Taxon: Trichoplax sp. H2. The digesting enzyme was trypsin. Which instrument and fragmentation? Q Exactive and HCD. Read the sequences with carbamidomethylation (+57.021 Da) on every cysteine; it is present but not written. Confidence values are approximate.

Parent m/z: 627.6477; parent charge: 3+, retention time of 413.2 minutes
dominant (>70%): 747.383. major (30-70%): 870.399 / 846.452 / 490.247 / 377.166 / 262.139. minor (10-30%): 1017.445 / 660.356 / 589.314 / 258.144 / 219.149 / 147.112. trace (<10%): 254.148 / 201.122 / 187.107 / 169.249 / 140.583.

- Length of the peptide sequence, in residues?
  Residue count: 18.

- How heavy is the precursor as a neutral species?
  1879.921 Da. Working: subtract the proton mass 1.00728 from the m/z, then multiply by 3.

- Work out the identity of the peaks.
  147.112 = y1, 262.139 = y2, 377.166 = y3, 490.247 = y4, 589.314 = y5, 660.356 = y6, 747.383 = y7, 846.452 = y8, 254.148 = b3, 870.399 = b9-H2O, 187.107 = internal-VS, 258.144 = internal-VSA

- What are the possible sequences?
  1) VGPADEFATFVSAVIDDK [0.99]

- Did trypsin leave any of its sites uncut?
  None were missed.

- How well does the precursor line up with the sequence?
  theoretical_mz=627.6474; error=+0.5 ppm.